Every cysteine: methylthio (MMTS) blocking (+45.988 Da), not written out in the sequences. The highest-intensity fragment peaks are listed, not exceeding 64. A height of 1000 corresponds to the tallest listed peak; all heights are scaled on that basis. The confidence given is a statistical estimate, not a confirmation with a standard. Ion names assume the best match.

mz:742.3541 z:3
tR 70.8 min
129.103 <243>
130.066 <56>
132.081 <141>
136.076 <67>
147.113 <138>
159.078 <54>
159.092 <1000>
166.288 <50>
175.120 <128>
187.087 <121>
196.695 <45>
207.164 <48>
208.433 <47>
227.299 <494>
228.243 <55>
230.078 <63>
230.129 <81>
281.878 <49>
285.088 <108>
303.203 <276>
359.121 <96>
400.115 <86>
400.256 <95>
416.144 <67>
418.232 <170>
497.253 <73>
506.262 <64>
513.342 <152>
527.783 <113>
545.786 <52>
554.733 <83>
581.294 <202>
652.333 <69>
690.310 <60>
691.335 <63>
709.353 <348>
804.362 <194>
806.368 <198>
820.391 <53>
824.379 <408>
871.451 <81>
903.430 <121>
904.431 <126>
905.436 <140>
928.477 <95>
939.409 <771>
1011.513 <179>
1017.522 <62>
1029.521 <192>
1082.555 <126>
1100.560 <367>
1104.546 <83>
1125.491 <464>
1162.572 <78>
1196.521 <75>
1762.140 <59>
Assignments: {"y1+ +K": 147.11, "y3+ +GV": 303.20, "y4+ +D": 418.23, "y5+ +Y": 581.29, "y6+ +A": 652.33, "y7+ +G": 709.35, "y8+ +D": 824.38, "y9+ +D": 939.41, "y10+ +W": 1125.49, "y11+ +A": 1196.52, "b4+": 400.26, "b5+ +I": 513.34, "b9+": 871.45, "b10+ +G": 928.48, "b11+ +T": 1029.52, "b12+ +A": 1100.56, "y1-H2O+": 129.10, "y7-H2O+": 691.34, "y8-H2O+": 806.37, "y10-NH3++": 554.73, "b11-H2O+": 1011.51, "b11-H2O++": 506.26, "b12-H2O+": 1082.56, "SA internal": 159.08, "GGD internal": 230.08, "GGDE internal": 359.12, "Y immonium": 136.08, "W immonium": 159.09}
Candidate: KLSAIGGDEGTAWDDGAYDGVK (prob. 90%)
Theoretical neutral mass: 2224.0284 Da; Precursor mass error: +5.4 ppm; Matched intensity: 69%; Bond coverage: 14 of 21; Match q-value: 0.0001

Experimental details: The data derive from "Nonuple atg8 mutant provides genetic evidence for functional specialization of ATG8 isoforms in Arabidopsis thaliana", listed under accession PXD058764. The sample analysed here came from Arabidopsis thaliana. Conditions of this sample: strain: Col-0; material: seedlings, 7-day-old; extract: streptavidin pull-down of biotinylated proteins, on-bead trypsin digest. The protein sample was treated with trypsin for digestion. Mass spectrometer: Orbitrap Exploris 480. Fragmentation method: HCD.